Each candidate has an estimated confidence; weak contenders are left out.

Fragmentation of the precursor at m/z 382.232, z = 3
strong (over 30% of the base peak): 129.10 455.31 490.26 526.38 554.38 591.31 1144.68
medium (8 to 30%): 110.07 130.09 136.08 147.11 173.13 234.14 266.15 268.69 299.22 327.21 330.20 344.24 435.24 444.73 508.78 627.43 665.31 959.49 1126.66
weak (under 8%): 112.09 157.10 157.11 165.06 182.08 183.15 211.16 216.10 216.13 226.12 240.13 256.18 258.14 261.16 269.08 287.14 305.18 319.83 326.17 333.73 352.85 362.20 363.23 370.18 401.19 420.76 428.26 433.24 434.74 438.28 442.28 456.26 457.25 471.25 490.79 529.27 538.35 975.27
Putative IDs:
1. RVAKVTGGAASK (99%)
Mods: none
Calculated monoisotopic mass: 1143.6724 Da
Intensity explained: 65%
Protein match: Large ribosomal subunit protein uL29 (RPL35, P42766)
Organism: Homo sapiens
Annotation:
y1-H2O+	129.10
precursor+	1144.68
b4+	455.31
y7+	591.31
y6+	490.26
b5+	554.38
a5+	526.38
b5-H2O++	268.69
y1-NH3+	130.09
y2+	234.14
b3+	327.21
y1+	147.11
y11+++	330.20
a3+	299.22
y5+	433.24
internal-VTG-H2O	240.13
internal-TGG	216.10
y3+	305.18
y2-H2O+	216.13
b4-NH3+	438.28
b2+	256.18
internal-TGGA	287.14
b11-H2O++	490.79
imm(R-NH3)	112.09
b9++	420.76
internal-VTG	258.14

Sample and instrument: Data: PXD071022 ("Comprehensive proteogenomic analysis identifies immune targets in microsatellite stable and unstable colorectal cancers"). Sample from Homo sapiens. Sample details: material: primary tumor tissue (colon); clinical group: colorectal adenocarcinoma; extract: HLA class I peptides (W6/32 immunoprecipitation). Proteolytic digestion was not part of the sample preparation. The measurements were made on Orbitrap Ascend.